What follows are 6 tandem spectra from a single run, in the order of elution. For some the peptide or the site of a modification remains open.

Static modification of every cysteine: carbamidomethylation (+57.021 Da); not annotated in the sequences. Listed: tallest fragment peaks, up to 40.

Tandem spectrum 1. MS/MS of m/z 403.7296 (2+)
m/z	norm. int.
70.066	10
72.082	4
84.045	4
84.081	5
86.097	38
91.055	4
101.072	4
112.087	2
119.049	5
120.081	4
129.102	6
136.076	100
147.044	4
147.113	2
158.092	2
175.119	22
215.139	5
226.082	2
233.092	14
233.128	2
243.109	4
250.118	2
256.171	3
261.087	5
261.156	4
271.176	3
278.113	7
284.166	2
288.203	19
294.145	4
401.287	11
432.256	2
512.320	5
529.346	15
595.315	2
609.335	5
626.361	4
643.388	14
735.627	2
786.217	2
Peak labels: none made
Match: unassigned

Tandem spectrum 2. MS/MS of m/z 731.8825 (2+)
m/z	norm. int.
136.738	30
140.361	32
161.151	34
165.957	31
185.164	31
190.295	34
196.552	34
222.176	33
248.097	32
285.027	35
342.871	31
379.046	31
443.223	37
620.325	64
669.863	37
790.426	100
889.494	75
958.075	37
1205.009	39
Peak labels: none made
Match: no confident match

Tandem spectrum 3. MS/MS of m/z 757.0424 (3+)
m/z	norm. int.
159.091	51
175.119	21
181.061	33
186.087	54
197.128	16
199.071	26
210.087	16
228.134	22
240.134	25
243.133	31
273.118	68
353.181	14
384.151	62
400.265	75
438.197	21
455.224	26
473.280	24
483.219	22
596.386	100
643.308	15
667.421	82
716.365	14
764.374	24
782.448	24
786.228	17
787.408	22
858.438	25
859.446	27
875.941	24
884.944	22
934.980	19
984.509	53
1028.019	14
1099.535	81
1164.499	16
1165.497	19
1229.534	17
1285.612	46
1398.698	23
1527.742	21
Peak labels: none made
Match: none found

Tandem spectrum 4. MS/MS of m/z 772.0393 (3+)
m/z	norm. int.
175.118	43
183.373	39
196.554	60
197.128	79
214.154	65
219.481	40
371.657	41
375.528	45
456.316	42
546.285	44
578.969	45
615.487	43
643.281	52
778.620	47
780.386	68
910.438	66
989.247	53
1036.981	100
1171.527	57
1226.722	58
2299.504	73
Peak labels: 175.118 is y1, 546.285 is y4, 780.386 is y6, 1171.527 is y9, 1036.981 is y17^2, 214.154 is a2
Match: QLPFRSDEGLFDESFIEER
Confidence: 90%
PTMs: none

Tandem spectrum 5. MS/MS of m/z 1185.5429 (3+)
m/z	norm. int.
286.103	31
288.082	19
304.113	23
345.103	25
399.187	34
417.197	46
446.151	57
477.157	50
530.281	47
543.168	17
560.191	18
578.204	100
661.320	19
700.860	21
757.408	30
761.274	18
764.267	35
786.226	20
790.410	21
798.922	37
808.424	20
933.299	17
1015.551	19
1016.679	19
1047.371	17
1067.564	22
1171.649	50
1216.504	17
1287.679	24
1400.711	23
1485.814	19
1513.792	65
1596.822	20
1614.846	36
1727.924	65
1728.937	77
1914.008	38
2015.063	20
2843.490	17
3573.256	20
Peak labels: none made
Match: unidentified

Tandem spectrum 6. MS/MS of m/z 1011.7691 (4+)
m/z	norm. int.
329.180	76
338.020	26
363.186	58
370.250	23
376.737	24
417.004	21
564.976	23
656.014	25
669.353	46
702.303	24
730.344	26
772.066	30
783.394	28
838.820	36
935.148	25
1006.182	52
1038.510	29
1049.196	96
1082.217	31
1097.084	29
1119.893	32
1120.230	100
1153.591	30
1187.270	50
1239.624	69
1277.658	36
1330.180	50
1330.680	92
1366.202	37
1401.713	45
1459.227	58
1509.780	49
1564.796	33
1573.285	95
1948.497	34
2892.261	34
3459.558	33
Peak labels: 363.186 is y3, 669.353 is y11^2, 1153.591 is y19^2, 1330.180 is y22^2, 1119.893 is y29^3, 329.180 is b3, 783.394 is b8-H2O, 1401.713 is b26-H2O^2, 1120.230 is y29^3 isotope, 1330.680 is y22^2 isotope
Match: SQLTGTVNVEVDAAPQQDLNRVLEEIRAQYETITDK
Confidence: 60%
Close rivals: other, 40%

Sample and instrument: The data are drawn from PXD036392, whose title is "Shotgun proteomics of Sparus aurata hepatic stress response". Origin (species): Sparus aurata. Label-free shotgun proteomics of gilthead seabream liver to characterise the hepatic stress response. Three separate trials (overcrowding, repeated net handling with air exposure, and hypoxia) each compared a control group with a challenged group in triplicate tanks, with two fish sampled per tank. Conditions of this sample: material: liver; trial: overcrowding; time: 54 days. Proteins were subjected to digestion with trypsin. Source instrument: Q Exactive.